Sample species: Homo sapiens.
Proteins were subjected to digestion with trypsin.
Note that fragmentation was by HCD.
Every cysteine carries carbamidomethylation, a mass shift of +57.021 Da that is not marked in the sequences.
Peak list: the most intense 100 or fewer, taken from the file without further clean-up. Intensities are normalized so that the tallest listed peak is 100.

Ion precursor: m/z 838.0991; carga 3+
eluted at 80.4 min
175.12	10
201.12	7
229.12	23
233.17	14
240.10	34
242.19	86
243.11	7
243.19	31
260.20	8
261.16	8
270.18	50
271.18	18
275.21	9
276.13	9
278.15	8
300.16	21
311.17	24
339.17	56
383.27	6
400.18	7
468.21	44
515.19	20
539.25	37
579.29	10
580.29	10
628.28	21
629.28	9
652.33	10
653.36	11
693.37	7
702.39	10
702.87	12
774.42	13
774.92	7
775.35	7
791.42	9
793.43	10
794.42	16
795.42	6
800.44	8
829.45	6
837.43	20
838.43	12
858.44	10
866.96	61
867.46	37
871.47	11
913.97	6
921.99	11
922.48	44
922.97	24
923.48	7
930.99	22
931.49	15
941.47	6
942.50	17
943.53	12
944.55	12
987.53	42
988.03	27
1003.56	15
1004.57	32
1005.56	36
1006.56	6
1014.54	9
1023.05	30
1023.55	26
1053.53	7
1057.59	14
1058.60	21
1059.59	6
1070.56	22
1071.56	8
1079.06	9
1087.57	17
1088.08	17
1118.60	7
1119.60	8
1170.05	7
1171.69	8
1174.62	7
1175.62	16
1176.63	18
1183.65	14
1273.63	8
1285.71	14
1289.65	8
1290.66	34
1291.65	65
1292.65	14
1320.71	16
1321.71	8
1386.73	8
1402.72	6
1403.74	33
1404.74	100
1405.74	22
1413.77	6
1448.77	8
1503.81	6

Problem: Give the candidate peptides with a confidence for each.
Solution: (-17.03)-QQVEALQGQVQHLQAAFSQYKK (confidence 99%)

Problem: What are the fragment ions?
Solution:
ion	m/z
b2	240.10
y2	275.21
int. VEA	300.16
a3	311.17
b3	339.17
b4	468.21
b5	539.25
b6	652.33
y5	653.36
y13^2	774.42
y13^2 iso1	774.92
y14-18^2	829.45
y15-17^2	858.44
y15^2	866.96
y15^2 iso1	867.46
y7	871.47
y16-18^2	921.99
y16-17^2	922.48
y16-17^2 iso1	922.97
y16-17^2 iso2	923.48
y16^2	930.99
y16^2 iso1	931.49
y8	942.50
y17^2	987.53
y17^2 iso1	988.03
y18-17^2	1014.54
y18^2	1023.05
y18^2 iso1	1023.55
y9-17	1053.53
y9	1070.56
y9 iso1	1071.56
y19-17^2	1079.06
y19^2	1087.57
y19^2 iso1	1088.08
y10	1183.65
y11	1320.71
y11 iso1	1321.71
y12	1448.77

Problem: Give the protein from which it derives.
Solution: Pulmonary surfactant-associated protein D (SFTPD, P35247), residues 229 to 250.